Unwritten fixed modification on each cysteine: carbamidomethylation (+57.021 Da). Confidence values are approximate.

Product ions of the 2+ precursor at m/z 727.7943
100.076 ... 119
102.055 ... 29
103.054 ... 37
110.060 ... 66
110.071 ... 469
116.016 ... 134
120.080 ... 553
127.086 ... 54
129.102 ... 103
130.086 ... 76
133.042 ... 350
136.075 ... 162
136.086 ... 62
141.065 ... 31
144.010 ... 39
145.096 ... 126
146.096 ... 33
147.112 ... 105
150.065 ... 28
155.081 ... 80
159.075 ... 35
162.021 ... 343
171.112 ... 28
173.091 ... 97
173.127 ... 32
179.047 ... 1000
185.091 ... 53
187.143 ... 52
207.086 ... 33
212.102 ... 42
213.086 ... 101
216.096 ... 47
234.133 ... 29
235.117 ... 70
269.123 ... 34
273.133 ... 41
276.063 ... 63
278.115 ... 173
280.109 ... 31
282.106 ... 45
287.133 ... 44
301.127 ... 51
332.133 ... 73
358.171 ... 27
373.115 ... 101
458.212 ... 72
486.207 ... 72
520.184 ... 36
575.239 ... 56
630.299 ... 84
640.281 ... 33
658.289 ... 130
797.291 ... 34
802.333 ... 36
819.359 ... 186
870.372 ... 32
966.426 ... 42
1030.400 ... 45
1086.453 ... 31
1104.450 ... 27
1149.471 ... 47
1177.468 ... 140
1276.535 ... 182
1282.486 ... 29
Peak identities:
- y1 +C, 179.047
- y2 +V, 278.115
- y6, 797.291
- y11, 1282.486
- b2 +AT, 173.091
- b4 +GG, 287.133
- b5 +A, 358.171
- b7 +YH, 658.289
- b9 +PD, 870.372
- b10 +C, 1030.400
- b11 +F, 1177.468
- b12 +V, 1276.535
- b2-H2O, 155.081
- b3-H2O, 212.102
- b4-H2O, 269.123
- b7-H2O, 640.281
- a2, 145.096
- a7, 630.299
- a11, 1149.471
- internal TG-H2O, 141.065
- internal TG, 159.075
- internal PD-CO, 185.091
- internal PD, 213.086
- internal TGG, 216.096
- internal HP, 235.117
- internal YH-CO, 273.133
- internal DC, 276.063
- internal YH, 301.127
- internal PDC, 373.115
- internal PDCF, 520.184
- immonium H, 110.071
- immonium F, 120.080
- immonium C(cam), 133.042
- immonium Y, 136.075
Match: ATGGAYHPDCFVC, probability 99%
Molecular formula: C62H87N17O20S2; Calculated monoisotopic mass: 1453.5755 Da; Error: -1.0 ppm; Bonds covered: 8 of 12; From protein: BMA-ZYX-1 (Bma-zyx-1, A0A7I4KHH8); Organism: Brugia malayi; Cleavage: one end was not made by the enzyme

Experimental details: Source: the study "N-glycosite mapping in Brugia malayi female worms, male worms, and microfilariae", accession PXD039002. The sample was sourced from Brugia malayi. The study maps N-linked glycosylation sites across the proteome of the filarial parasite Brugia malayi at three host stages: adult female worms, adult male worms and microfilariae. Tryptic peptides were deglycosylated with PNGase F in 18O water, either without enrichment (total) or after Fbs1-GYR enrichment of N-glycopeptides. Each stage sample was a pooled lysate analysed in technical triplicate. Experimental condition: material: microfilariae; time: microfilariae; treatment: PNGase F deglycosylation in 18O water; extract: total tryptic peptides (no enrichment). Proteins were digested with trypsin. MS2 spectra: HCD, acquired on Q Exactive.